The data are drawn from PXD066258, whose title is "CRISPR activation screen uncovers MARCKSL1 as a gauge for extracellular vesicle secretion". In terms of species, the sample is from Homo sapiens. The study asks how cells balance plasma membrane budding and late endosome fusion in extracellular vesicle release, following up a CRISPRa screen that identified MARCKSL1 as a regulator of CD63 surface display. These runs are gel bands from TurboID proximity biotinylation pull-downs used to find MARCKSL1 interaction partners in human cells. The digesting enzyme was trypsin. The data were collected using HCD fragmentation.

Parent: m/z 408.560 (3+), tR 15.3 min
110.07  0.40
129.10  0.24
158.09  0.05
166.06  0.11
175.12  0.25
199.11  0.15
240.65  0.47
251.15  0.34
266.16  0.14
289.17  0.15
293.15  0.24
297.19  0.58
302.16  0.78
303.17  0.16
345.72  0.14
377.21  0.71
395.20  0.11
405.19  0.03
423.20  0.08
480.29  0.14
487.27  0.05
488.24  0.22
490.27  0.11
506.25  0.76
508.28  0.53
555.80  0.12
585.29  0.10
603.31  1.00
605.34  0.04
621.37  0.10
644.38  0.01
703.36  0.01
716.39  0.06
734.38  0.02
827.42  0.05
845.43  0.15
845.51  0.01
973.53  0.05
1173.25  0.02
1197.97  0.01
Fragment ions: [(175.12, "y1"), (377.21, "y3"), (506.25, "y4"), (603.31, "y5"), (302.16, "y5 2+"), (716.39, "y6"), (845.43, "y7"), (973.53, "y8"), (487.27, "y8 2+"), (555.80, "y9 2+"), (251.15, "b2"), (508.28, "b4"), (621.37, "b5"), (158.09, "y1-NH3"), (488.24, "y4-H2O"), (585.29, "y5-H2O"), (293.15, "y5-H2O 2+"), (827.42, "y7-H2O"), (490.27, "b4-H2O"), (480.29, "a4"), (266.16, "internal HK"), (395.20, "internal HKE"), (110.07, "Imm-H")]
Peptide call: LHKEIPETTR
Confidence: 0.99
Chemical formula: C53H90N16O17
Theoretical neutral mass: 1222.6670 Da
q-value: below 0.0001
Source protein: U4/U6 small nuclear ribonucleoprotein Prp4 (PRPF4, O43172)
Observed mass: 1222.658 Da